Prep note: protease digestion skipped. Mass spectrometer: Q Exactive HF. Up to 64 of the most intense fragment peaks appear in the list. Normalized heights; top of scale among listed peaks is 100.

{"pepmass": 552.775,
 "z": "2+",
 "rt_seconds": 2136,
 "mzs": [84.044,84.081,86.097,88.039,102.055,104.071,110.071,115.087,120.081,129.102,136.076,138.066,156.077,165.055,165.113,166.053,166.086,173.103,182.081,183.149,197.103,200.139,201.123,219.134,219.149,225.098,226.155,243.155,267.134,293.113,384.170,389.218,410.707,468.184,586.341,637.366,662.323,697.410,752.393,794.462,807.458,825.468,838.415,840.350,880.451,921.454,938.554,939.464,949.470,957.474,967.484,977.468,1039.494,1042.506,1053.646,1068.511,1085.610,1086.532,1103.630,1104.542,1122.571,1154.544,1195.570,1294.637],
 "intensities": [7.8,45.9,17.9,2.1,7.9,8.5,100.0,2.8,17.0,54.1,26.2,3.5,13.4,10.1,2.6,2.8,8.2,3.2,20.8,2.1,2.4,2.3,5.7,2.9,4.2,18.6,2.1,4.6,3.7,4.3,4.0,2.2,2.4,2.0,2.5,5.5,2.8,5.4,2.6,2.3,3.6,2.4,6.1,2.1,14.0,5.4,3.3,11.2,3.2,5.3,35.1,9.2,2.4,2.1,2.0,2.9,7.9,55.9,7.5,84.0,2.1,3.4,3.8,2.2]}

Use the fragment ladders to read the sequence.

Precursor (2+) at m/z 552.775: neutral mass 1103.535 Da.

y series | from C-terminus | start H2O + H+ (19.018):
y1 166.086: +147.068 = F
y2 267.134: +101.048 = T
y 637.366: +370.232 = a gap that this step does not resolve
y 752.393: +115.027 = D
y 880.451: +128.058 = Q
y 967.484: +87.033 = S
Spacing between the final y ion and MH+: 137.06 = H

Series: b; read from: N-terminus; start: a proton (1.007):
b2 225.098: +224.091 = possibly H + S (order not shown)
b4 468.184: +243.086 = possibly D + Q, or E + N, or G + W (order not shown)
b 838.415: +370.231 = a gap that this step does not resolve
b 939.464: +101.049 = T
Gap from the last b ion to MH+ - H2O: 147.07 = F

Combined: HSQD<gap 370.231>TF. These steps give only the mass of each gap.

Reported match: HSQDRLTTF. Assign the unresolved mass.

370.231: RLT, 370.233 by calculation
Its calculated mass is 1103.536 Da, and the precursor gives 1103.535.

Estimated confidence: 0.99
Explained peaks: 84.044 (immonium Q-NH3) | 86.097 (immonium L/I) | 88.039 (immonium D) | 110.071 (immonium H) | 120.081 (immonium F) | 166.086 (y1) | 197.103 (a2) | 225.098 (b2) | 267.134 (y2) | 410.707 (b7-H2O(2+)) | 468.184 (b4) | 637.366 (y5) | 752.393 (y6) | 838.415 (b7) | 880.451 (y7) | 921.454 (b8-H2O) | 939.464 (b8) | 949.470 (y8-H2O) | 967.484 (y8) | 1104.542 (precursor)